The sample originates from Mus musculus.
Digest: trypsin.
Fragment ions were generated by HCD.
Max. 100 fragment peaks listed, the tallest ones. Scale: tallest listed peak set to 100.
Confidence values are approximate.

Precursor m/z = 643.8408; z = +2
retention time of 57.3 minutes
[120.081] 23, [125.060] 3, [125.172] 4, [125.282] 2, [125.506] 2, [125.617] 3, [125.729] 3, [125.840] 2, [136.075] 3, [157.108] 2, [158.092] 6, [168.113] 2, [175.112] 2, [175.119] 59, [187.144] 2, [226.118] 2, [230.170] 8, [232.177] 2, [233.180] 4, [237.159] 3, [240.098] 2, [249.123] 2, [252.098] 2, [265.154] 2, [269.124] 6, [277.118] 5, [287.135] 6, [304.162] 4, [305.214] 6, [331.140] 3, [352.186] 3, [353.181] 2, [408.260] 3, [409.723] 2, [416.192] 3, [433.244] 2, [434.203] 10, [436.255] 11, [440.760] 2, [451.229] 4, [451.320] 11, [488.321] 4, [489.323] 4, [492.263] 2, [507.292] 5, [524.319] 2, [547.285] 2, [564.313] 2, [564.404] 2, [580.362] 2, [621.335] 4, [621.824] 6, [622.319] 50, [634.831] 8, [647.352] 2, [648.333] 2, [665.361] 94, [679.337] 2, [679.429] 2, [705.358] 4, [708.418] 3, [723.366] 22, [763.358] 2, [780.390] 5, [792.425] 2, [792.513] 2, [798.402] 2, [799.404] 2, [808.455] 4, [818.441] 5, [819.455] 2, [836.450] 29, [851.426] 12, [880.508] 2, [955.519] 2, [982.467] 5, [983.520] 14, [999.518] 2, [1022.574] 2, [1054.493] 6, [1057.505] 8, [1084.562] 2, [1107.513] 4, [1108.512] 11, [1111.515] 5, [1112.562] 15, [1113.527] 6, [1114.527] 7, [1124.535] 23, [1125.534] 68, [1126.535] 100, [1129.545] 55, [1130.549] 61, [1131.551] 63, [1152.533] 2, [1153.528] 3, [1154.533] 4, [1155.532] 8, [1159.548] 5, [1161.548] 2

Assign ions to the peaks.
immonium F 120.08 | y1-H2O 157.11 | y1-NH3 158.09 | y1 175.12 | y2-NH3 287.14 | y2 304.16 | whole tag 305.21 | a1 408.26 | y3-NH3 434.20 | b1 436.26 | y3 451.23 | b2 507.29 | y4-NH3 547.29 | y4 564.31 | b3 622.32 | prec-H2O 2+ 634.83 | y5-H2O 647.35 | y5-NH3 648.33 | y5 665.36 | b4-H2O 705.36 | b4 723.37 | y6-NH3 763.36 | y6 780.39 | a5 808.46 | b5-H2O 818.44 | b5 836.45 | y7 851.43 | a6 955.52 | b6 983.52 | a7 1084.56 | b7 1112.56

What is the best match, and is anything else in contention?
  [TMTpro]-MADTLFER, 99%

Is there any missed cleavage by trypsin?
Zero missed sites.

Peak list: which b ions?
b1, b2, b3, b4, b5, b6 and b7.